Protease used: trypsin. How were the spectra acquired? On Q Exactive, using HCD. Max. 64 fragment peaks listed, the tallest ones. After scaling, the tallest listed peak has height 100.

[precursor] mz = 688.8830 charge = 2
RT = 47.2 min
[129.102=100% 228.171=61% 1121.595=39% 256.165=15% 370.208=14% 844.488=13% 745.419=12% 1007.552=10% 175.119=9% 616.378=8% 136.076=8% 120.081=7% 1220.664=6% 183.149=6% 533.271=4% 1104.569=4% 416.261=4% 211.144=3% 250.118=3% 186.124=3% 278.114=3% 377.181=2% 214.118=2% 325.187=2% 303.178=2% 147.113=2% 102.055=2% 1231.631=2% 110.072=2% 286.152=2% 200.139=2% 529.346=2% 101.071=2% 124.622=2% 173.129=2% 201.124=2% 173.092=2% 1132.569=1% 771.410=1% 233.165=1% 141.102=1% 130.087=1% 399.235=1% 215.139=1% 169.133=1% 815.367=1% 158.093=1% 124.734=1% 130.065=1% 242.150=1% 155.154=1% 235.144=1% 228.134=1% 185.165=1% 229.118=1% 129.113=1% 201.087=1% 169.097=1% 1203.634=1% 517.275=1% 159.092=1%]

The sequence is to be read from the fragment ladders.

Neutral mass 1375.751 Da (precursor m/z 688.8830, 2+).

y ladder (C-terminus first), start = water + proton (19.018):
y1 175.119: +156.101 = R
y2 303.178: +128.059 = Q
y3 416.261: +113.083 = L/I
y4 529.346: +113.085 = L/I
y5 616.378: +87.032 = S
y6 745.419: +129.041 = E
y7 844.488: +99.069 = V
y8 1007.552: +163.064 = Y
y9 1121.595: +114.043 = N
y10 1220.664: +99.069 = V
Delta (MH+ - last y): 156.09 = V with the terminal +57.02

Start at 1.007 (a proton) and follow the b series from the N-terminus:
b2 256.165: +255.158 = tentatively R + V, order unknown
b3 370.208: +114.043 = N
b4 533.271: +163.063 = Y

The assignment is (+57.02)-VVNYVESILQR, and calculation gives its mass as 1375.746 Da. Note that the steps do not separate L from I.

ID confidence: 85%
Peaks accounted for: 101.071 -> immonium Q | 102.055 -> immonium E | 129.102 -> a1 | 129.113 -> immonium R | 136.076 -> immonium Y | 158.093 -> y1-NH3 | 173.129 -> internal SI-CO | 175.119 -> y1 | 186.124 -> internal VN-CO | 201.124 -> internal SI | 214.118 -> internal VN | 228.171 -> a2 | 229.118 -> internal VE | 242.150 -> internal LQ | 250.118 -> internal NY-CO | 256.165 -> b2 | 278.114 -> internal NY | 286.152 -> y2-NH3 | 303.178 -> y2 | 370.208 -> b3 | 377.181 -> internal VNY | 399.235 -> y3-NH3 | 416.261 -> y3 | 529.346 -> y4 | 533.271 -> b4 | 616.378 -> y5 | 745.419 -> y6 | 844.488 -> y7 | 1007.552 -> y8 | 1104.569 -> y9-NH3 | 1121.595 -> y9 | 1203.634 -> y10-NH3 | 1220.664 -> y10